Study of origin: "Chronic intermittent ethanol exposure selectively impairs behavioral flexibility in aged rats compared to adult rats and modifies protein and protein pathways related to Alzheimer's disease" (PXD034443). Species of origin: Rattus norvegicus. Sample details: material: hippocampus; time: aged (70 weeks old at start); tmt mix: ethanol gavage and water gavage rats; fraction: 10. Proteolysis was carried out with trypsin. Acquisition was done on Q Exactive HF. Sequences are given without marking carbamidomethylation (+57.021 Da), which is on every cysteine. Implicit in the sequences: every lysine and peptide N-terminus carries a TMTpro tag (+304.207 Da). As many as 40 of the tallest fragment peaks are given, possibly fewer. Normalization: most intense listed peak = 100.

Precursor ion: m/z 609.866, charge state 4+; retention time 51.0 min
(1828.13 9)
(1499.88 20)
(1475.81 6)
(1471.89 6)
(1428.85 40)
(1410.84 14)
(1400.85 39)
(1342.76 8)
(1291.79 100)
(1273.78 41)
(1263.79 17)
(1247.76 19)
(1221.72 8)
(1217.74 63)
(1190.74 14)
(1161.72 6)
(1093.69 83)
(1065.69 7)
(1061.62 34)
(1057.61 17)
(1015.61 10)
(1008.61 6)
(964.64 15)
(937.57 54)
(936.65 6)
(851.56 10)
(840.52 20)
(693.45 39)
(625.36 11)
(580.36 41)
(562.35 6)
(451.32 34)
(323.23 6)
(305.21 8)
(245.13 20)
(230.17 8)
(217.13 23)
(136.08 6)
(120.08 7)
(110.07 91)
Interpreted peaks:
451.32 → y(1)
580.36 → y(2)
693.45 → y(3)
840.52 → y(4)
937.57 → y(5)
1008.61 → y(6)
851.56 → b(2)
964.64 → b(3)
1093.69 → b(4)
1190.74 → b(5)
1291.79 → b(6)
1428.85 → b(7)
1499.88 → b(8)
562.35 → y(2)-H2O
1273.78 → b(6)-H2O
1410.84 → b(7)-H2O
936.65 → a(3)
1065.69 → a(4)
1263.79 → a(6)
1400.85 → a(7)
1471.89 → a(8)
217.13 → int. PF-CO
245.13 → int. PF
110.07 → immonium H
120.08 → immonium F
305.21 → whole tag
Rank 1: KNIEPTHAPFIEK, probability 99%
Calculated mass: 2435.4358 Da | Share of listed intensity explained: 78% | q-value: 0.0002 | Protein match: Microtubule-actin cross-linking factor 1 (Macf1, D3ZHV2) | Protein's organism: Rattus norvegicus | Observed mass: 2435.435 Da | Residues whose order the peaks leave open: K1-N2